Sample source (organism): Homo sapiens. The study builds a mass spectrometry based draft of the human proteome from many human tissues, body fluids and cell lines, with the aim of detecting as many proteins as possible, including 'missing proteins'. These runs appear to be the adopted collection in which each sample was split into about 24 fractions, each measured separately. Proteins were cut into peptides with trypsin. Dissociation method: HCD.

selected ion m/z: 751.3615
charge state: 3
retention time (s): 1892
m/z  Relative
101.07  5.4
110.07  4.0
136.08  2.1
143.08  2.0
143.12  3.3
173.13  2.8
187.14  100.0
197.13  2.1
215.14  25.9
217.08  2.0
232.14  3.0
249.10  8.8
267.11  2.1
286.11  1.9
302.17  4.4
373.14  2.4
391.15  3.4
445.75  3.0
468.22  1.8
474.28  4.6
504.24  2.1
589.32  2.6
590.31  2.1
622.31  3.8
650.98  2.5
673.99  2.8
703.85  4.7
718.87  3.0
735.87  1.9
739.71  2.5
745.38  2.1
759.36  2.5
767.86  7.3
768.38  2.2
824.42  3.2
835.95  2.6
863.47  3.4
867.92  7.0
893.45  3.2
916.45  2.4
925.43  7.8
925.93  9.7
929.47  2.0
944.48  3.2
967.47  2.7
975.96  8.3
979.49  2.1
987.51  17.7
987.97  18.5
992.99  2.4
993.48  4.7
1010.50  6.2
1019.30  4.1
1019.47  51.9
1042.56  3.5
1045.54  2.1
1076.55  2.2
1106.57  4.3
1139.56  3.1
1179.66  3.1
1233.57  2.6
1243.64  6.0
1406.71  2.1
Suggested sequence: TLSTDSIQYHLQM(ox)EDKNGR
Conf.: high, 90%
Runners-up: none
Mods: oxidation on M13
Molecular formula: C93H150N28O35S
Explained intensity: 60%
Protein: Fibronectin type-III domain-containing protein 3A (FNDC3A, Q9Y2H6)
Position in protein: 978-996
Taxon: Homo sapiens
Measured neutral mass: 2251.063 Da
Stretches of unproven order: T1-L2, S6-M13, E14-D15, K16-N17, G18-R19
Explained peaks: 101.07 imm(Q) | 110.07 imm(H) | 136.08 imm(Y) | 187.14 a2 | 197.13 b2-H2O | 215.14 b2 | 217.08 internal TD | 232.14 y2 | 302.17 b3 | 391.15 internal STDS | 474.28 y4 | 759.36 b13-NH3++ | 767.86 b13++ | 867.92 y14++ | 925.43 y15++ | 925.93 y15++ isotope | 975.96 y16++ | 1019.47 y17++